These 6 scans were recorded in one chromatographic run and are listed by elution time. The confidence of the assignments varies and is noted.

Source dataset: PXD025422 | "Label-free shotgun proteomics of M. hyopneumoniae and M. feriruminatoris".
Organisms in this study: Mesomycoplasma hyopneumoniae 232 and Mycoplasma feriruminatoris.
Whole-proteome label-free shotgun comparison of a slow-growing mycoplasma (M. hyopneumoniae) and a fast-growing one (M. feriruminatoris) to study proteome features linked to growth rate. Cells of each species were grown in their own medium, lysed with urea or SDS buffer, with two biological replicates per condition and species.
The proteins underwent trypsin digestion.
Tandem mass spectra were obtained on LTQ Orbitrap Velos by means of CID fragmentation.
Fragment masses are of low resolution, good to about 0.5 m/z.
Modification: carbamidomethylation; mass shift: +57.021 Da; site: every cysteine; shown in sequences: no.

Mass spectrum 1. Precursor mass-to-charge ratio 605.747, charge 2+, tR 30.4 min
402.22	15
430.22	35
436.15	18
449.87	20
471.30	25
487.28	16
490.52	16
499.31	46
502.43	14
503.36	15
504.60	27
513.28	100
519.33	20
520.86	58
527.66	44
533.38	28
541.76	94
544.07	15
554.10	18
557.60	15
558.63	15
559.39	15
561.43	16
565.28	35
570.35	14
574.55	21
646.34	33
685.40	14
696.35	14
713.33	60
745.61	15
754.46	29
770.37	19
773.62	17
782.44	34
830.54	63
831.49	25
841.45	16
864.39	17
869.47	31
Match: not identified

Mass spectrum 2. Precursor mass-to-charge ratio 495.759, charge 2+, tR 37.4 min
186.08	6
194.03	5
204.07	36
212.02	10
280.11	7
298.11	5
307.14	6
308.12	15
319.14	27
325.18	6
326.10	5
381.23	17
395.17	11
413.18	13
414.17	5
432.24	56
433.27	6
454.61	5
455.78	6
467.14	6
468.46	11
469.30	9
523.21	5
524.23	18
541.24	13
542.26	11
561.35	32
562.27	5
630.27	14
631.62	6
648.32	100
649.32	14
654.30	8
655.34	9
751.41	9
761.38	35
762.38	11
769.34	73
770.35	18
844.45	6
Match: QTISELDGK 0.99
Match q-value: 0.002
Protein match: Uncharacterized protein (mhp478, Q600H7)
Order not shown by the fragments: Q1-T2, G8-K9
Peak identities: 204.07 (y2), 319.14 (y3), 432.24 (y4), 561.35 (y5), 648.32 (y6), 761.38 (y7), 381.23 (y7++), 186.08 (y2-H2O), 630.27 (y6-H2O), 212.02 (b2-H2O), 325.18 (b3-H2O), 413.18 (b4-NH3), 541.24 (b5-H2O), 654.30 (b6-H2O), 655.34 (b6-NH3), 769.34 (b7-H2O), 433.27 (y4 iso1), 562.27 (y5 iso1), 649.32 (y6 iso1), 762.38 (y7 iso1)

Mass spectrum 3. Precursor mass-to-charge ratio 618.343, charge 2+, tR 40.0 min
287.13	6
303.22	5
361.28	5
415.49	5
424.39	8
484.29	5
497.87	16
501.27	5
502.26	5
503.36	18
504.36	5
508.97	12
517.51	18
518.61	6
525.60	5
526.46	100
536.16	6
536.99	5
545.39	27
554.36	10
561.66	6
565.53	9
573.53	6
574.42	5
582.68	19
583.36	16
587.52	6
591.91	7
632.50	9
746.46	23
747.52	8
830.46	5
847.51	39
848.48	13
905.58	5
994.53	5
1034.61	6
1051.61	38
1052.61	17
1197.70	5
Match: AIGFTNETVRK 0.99
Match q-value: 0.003
Protein match: DNA-directed RNA polymerase subunit beta (rpoB, Q5ZZS1)
Order not shown by the fragments: T8-V9
Peak identities: 303.22 (y2), 503.36 (y4), 632.50 (y5), 746.46 (y6), 847.51 (y7), 424.39 (y7++), 994.53 (y8), 497.87 (y8++), 1051.61 (y9), 526.46 (y9++), 582.68 (y10++), 545.39 (b10++), 830.46 (y7-NH3), 1034.61 (y9-NH3), 517.51 (y9-H2O++), 361.28 (a4), 905.58 (a9), 504.36 (y4 iso1), 747.52 (y6 iso1), 848.48 (y7 iso1), 1052.61 (y9 iso1)

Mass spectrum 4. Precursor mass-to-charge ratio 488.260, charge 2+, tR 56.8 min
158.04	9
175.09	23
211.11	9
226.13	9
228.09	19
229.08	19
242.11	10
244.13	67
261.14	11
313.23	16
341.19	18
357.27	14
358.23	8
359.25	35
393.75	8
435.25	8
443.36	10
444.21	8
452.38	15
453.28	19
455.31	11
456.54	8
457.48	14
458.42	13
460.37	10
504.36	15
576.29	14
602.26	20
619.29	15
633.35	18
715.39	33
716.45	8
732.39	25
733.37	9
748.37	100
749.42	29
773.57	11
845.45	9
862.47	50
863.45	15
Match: INDEFIPK 0.99
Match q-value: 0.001
Protein match: DNA ligase (ligA, Q601T8)
Order not shown by the fragments: P7-K8
Peak identities: 244.13 (y2), 357.27 (y3), 504.36 (y4), 633.35 (y5), 748.37 (y6), 862.47 (y7), 228.09 (b2), 619.29 (b5), 732.39 (b6), 226.13 (y2-H2O), 845.45 (y7-NH3), 211.11 (b2-NH3), 602.26 (b5-NH3), 715.39 (b6-NH3), 716.45 (b6-NH3 iso1), 733.37 (b6 iso1), 749.42 (y6 iso1), 863.45 (y7 iso1)

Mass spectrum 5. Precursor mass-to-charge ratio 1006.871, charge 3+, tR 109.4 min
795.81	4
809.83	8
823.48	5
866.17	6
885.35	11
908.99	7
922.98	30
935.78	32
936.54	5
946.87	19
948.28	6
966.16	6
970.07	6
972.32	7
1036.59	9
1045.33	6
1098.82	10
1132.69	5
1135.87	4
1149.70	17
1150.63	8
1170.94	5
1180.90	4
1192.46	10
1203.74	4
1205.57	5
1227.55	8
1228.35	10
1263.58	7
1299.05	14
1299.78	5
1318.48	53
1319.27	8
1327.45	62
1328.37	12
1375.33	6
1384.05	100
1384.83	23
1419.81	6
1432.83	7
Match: no confident match

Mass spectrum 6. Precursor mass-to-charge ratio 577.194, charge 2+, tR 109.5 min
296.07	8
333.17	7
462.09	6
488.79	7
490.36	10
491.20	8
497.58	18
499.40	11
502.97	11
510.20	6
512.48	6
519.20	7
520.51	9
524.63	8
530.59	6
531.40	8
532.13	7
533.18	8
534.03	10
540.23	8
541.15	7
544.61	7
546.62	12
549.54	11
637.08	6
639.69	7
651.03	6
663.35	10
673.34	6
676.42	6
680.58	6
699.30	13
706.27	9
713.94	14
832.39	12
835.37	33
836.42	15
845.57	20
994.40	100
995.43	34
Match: unknown